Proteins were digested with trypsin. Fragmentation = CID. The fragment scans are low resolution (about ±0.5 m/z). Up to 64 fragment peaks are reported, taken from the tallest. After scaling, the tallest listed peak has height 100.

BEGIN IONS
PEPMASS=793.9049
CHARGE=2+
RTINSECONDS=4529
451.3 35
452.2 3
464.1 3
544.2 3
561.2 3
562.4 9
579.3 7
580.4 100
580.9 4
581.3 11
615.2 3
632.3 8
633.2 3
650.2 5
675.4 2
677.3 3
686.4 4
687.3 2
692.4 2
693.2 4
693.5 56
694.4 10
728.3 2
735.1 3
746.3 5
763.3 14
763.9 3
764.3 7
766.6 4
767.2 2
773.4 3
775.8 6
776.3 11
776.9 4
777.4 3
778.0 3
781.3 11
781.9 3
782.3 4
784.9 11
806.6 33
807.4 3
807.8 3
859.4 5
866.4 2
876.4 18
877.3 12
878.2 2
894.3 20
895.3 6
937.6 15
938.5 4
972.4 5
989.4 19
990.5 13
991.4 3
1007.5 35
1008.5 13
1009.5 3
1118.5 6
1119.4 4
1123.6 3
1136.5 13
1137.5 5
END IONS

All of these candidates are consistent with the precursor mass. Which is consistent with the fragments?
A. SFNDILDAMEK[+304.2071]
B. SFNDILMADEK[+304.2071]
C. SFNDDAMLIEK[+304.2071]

Candidate C: SFNDDAMLIEK[+304.2071]. Ion matches (b and y): 10 for A, 9 for B and 15 for C.

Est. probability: 99%
Explained peaks: 451.3: y1 | 580.4: y2 | 693.5: y3 | 806.6: y4 | 937.6: y5 | 1123.6: y7 | 464.1: b4 | 579.3: b5 | 650.2: b6 | 781.3: b7 | 894.3: b8 | 1007.5: b9 | 1136.5: b10 | 561.2: b5-H2O | 632.3: b6-H2O | 763.3: b7-H2O | 876.4: b8-H2O | 989.4: b9-H2O | 1118.5: b10-H2O | 866.4: a8 | 562.4: y7(2+) or y2-H2O | 784.9: precursor-H2O(2+) | 452.2: y1 13C | 694.4: y3 13C | 807.4: y4 13C | 895.3: b8 13C | 938.5: y5 13C | 1008.5: b9 13C | 1137.5: b10 13C